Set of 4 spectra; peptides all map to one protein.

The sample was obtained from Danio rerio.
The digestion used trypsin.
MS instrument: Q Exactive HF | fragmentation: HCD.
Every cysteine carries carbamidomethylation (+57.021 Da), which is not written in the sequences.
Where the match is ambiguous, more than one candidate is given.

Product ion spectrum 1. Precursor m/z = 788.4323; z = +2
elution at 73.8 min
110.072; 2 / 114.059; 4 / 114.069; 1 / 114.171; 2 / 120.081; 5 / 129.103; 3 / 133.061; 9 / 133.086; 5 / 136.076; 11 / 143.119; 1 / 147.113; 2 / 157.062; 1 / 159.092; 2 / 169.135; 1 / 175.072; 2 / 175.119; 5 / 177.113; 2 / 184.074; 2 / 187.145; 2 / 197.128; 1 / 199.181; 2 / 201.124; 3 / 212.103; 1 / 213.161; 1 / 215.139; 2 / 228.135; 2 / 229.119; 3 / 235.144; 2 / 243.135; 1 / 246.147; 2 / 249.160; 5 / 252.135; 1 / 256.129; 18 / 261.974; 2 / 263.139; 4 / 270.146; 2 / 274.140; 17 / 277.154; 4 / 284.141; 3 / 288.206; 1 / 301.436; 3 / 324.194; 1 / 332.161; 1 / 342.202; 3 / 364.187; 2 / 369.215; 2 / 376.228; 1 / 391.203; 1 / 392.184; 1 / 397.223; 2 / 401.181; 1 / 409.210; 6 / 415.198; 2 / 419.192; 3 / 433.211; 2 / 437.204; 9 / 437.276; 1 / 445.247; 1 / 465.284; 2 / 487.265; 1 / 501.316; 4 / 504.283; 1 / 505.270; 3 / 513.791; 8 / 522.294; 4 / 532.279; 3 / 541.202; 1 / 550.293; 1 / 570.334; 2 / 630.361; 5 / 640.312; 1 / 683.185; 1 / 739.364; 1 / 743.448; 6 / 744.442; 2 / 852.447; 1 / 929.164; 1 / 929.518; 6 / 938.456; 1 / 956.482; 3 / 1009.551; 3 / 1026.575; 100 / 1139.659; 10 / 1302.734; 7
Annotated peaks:
y1+ 175.119
y2+ 288.206
y4+ 501.316
y5+ 630.361
y6+ 743.448
y7+ 929.518
y8+ 1026.575
y8++ 513.791
y9+ 1139.659
y9++ 570.334
y10+ 1302.734
b2+ 175.072
b3+ 274.140
b4+ 437.204
b5+ 550.293
y8-NH3+ 1009.551
b2-H2O+ 157.062
b3-H2O+ 256.129
b4-H2O+ 419.192
b5-H2O+ 532.279
a3+ 246.147
a4+ 409.210
a5+ 522.294
internal VI 213.161
internal IE-CO 215.139
internal VY-CO 235.144
internal IE 243.135
internal YL-CO 249.160
internal VY 263.139
internal YL 277.154
internal PW 284.141
internal LPW 397.223
internal PWIEN 640.312
immonium Y 136.076
immonium W 159.092
Sequence: SSVYLPWIENVIR [high, 99%]

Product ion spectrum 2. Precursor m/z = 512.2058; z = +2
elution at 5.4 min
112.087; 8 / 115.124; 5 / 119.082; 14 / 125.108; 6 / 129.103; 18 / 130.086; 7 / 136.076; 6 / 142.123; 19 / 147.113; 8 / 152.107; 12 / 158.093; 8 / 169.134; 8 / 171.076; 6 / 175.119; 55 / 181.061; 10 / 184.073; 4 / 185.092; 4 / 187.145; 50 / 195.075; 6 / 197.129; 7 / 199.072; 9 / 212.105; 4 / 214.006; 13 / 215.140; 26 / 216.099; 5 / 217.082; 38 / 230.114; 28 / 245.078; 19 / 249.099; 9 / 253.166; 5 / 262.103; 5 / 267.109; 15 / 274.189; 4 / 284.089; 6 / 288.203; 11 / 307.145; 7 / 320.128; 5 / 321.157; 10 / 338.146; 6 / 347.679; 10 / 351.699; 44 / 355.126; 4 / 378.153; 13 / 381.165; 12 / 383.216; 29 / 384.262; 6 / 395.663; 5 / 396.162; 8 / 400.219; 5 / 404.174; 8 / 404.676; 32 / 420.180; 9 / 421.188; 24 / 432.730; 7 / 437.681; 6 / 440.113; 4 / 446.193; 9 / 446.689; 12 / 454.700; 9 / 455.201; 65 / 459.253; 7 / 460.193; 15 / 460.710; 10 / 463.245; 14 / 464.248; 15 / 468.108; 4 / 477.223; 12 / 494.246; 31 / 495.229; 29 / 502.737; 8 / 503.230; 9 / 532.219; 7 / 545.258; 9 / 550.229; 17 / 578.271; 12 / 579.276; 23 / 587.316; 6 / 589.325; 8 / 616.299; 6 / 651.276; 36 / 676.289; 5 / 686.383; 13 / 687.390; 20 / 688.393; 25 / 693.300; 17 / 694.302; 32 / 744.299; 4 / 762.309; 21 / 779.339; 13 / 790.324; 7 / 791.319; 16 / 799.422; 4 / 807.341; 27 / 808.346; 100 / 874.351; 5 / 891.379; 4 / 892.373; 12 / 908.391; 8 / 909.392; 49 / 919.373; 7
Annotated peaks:
y1+ 147.113
y2+ 307.145
y4+ 421.188
y5+ 550.229
y6+ 651.276
y7+ 779.339
y8+ 908.391
y8++ 454.700
b2+ 245.078
y1-H2O+ 129.103
y1-NH3+ 130.086
y5-H2O+ 532.219
y5-NH3++ 267.109
y7-NH3+ 762.309
y7-H2O++ 381.165
b3-H2O+ 355.126
a2+ 217.082
Sequence: DEQTEGGCK [high, 99%]

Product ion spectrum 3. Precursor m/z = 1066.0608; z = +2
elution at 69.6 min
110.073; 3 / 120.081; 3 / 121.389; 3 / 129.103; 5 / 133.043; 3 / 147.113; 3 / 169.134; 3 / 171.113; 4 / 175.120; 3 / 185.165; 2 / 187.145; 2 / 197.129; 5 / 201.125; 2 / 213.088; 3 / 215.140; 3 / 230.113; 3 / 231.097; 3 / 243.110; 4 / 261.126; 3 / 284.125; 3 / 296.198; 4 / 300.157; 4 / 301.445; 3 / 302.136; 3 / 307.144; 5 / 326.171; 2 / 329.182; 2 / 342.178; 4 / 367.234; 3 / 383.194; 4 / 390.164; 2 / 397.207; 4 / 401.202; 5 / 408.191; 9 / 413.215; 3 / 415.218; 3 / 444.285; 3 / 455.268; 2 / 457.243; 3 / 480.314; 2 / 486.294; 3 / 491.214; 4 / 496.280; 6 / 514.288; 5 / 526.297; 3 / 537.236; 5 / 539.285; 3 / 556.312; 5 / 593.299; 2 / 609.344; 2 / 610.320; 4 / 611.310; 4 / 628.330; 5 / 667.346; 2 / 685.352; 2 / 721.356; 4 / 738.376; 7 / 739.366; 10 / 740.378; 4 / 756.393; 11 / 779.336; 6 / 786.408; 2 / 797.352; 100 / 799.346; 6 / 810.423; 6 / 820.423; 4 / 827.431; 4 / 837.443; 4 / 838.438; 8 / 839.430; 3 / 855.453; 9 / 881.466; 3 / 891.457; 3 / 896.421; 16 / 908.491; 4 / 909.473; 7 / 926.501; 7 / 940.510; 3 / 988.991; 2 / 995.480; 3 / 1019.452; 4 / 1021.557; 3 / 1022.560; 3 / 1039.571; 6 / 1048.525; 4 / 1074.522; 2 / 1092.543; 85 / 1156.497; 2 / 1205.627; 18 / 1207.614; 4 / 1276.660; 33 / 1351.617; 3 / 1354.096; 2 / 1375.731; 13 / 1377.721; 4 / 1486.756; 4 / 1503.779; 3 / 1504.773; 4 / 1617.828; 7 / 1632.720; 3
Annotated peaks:
y1+ 147.113
y2+ 307.144
y3+ 408.191
y4+ 537.236
y6+ 797.352
y7+ 896.421
y8+ 995.480
y9+ 1092.543
y10+ 1205.627
y11+ 1276.660
y12+ 1375.731
y13+ 1503.779
y14+ 1617.828
b2+ 171.113
b3+ 300.157
b4+ 401.202
b5+ 514.288
b6+ 628.330
b7+ 756.393
b8+ 855.453
b9+ 926.501
b10+ 1039.571
y1-H2O+ 129.103
y6-H2O+ 779.336
y9-H2O+ 1074.522
y13-NH3+ 1486.756
b4-H2O+ 383.194
b5-H2O+ 496.280
b6-H2O+ 610.320
b6-NH3+ 611.310
b7-H2O+ 738.376
b7-NH3+ 739.366
b8-H2O+ 837.443
b8-NH3+ 838.438
b9-H2O+ 908.491
b9-NH3+ 909.473
b10-H2O+ 1021.557
b10-NH3+ 1022.560
a5+ 486.294
internal PV-CO 169.134
internal TL-CO 187.145
internal PV 197.129
internal ET-H2O 213.088
internal TL 215.140
internal ET 231.097
internal NQ 243.110
internal PY 261.126
internal AET-H2O 284.125
internal PVV 296.198
internal AET 302.136
internal TLN 329.182
internal NQV 342.178
internal PYE 390.164
internal NQVA 413.215
internal AETL 415.218
internal TLNQ 457.243
internal PYET 491.214
internal PVVPY 556.312
internal PVVPYE 685.352
immonium C(cam) 133.043
y13+ iso1 1504.773
Sequence: VAETLNQVALPVVPYETCK [high, 99%]

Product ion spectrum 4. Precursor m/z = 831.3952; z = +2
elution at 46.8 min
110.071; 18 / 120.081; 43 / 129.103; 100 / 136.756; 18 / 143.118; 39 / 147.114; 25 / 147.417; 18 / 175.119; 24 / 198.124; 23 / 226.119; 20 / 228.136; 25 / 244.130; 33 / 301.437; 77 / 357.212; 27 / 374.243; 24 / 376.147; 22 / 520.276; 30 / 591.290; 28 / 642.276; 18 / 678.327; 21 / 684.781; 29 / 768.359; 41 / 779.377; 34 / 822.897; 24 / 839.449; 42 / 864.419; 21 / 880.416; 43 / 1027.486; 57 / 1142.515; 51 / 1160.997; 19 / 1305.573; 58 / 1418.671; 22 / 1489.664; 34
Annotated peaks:
y1+ 147.114
y4+ 374.243
y6+ 591.290
y7+ 678.327
y8+ 779.377
y9+ 880.416
y10+ 1027.486
y11+ 1142.515
y12+ 1305.573
y13+ 1418.671
b2+ 244.130
b3+ 357.212
b4+ 520.276
y1-H2O+ 129.103
b2-H2O+ 226.119
prec-NH3++ 822.897
internal GGL 228.136
immonium F 120.081
Sequence: KDIYDFTTSGCGGLK [high, 99%]

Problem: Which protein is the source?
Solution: Uncharacterized protein LOC555481 (zgc:154142, A5PKM4).

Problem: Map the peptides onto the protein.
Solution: DEQTEGGCK (43-51), VAETLNQVALPVVPYETCK (738-756), SSVYLPWIENVIR (827-839), KDIYDFTTSGCGGLK (840-854).

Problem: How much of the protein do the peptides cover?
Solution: They cover 56 of 1090 residues (5%).